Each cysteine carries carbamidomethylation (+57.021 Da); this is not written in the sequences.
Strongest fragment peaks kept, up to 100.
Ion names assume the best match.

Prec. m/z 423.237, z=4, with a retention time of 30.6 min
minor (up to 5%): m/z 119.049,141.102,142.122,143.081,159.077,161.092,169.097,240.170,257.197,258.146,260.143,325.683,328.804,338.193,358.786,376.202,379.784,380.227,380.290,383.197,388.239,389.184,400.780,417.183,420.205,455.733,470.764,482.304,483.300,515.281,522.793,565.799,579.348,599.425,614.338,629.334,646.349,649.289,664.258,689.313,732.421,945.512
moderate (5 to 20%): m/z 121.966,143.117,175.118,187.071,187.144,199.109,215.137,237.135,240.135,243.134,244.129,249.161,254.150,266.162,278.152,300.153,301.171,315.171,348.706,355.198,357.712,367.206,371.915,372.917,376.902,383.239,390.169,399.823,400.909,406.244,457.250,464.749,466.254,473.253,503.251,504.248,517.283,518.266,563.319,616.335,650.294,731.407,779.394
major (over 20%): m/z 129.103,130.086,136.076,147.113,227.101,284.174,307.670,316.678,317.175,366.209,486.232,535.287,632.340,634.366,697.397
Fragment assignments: 129.10: b2++; 130.09: y1-NH3+; 136.08: immonium Y; 147.11: y1+; 159.08: internal EG-CO; 187.07: internal EG; 199.11: internal PE-CO; 215.14: internal LE-CO; 227.10: internal PE; 240.14: internal EK-H2O; 240.17: b2-NH3+; 243.13: internal LE; 257.20: b2+; 258.15: internal EK; 260.14: y2-H2O+; 278.15: y2+; 307.67: y5-H2O++; 315.17: b5-NH3++; 316.68: y5++; 355.20: internal KPE; 380.23: b6++; 388.24: y3-H2O+; 389.18: internal EKM; 390.17: internal PEY; 406.24: y3+; 457.25: y8-H2O++; 464.75: b8-NH3++; 466.25: y8++; 473.25: b8++; 483.30: b4+; 503.25: internal PEYL; 515.28: b13+++; 517.28: y4-H2O+; 518.27: y4-NH3+; 522.79: y9++; 535.29: y4+; 614.34: y5-H2O+; 629.33: b5-NH3+; 632.34: y5+; 646.35: b5+; 689.31: internal PEYLEG; 945.51: b8+
Rank 1: KKPEYLEGLPEKMK [99%]
Mods: none
Chemical formula: C77H128N18O22S
Share of listed intensity explained: 58%
Backbone bonds with an ion: 10 of 13
Neutral mass: 1688.919 Da

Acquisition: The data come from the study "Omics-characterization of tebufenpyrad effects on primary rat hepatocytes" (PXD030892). Organism(s): Rattus norvegicus. Experimental condition: treatment: vehicle (DMSO); dose: 0 µM (1% DMSO); time: 24 h. Proteolysis was carried out with trypsin. For these measurements the instrument was Q Exactive.